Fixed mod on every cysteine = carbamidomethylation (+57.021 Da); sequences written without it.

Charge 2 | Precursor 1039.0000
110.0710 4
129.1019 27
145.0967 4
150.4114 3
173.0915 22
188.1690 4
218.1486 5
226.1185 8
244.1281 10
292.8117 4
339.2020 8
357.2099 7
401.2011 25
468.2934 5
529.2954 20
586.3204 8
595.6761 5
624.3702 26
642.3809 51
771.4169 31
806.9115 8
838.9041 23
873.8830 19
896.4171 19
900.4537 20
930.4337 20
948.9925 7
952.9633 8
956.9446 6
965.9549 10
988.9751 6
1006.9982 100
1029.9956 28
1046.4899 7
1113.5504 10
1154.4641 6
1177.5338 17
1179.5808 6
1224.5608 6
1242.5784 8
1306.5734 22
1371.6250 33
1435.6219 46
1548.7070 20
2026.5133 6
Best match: TALDKIEEMEM[Oxidation]TNSHLAK
Match probability: 98%
Mods: oxidation on M11 | Elemental formula: C86H145N23O32S2 | Monoisotopic mass: 2075.9867 Da | Explained intensity: 87% | Backbone bonds with an ion: 12 of 17 | Protein match: Leucine-rich repeat flightless-interacting protein 2 (LRRFIP2, Q9Y608) | Taxon: Homo sapiens | Precursor neutral mass: 2075.985 Da | Residues whose order the peaks leave open: T1-A2, E10-S14
Fragment ions: 110.0710 imm. H | 129.1019 y1-18 | 145.0967 a2 | 173.0915 b2 | 218.1486 y2 | 244.1281 internal DK | 357.2099 internal LDK | 401.2011 b4 | 468.2934 y4 | 529.2954 b5 | 624.3702 b6-18 | 642.3809 b6 | 771.4169 b7 | 838.9041 y14^2 | 873.8830 b15^2 | 896.4171 y15^2 | 900.4537 b8 | 930.4337 b16^2 | 952.9633 y16^2 | 956.9446 b17-18^2 | 965.9549 b17^2 | 1006.9982 precursor-64^2 | 1029.9956 precursor-18^2 | 1046.4899 y9 | 1177.5338 y10 | 1242.5784 y11-64 | 1306.5734 y11 | 1371.6250 y12-64 | 1435.6219 y12 | 1548.7070 y13

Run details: The sample derives from Homo sapiens. Proteins were proteolysed with trypsin. Which fragmentation method? HCD.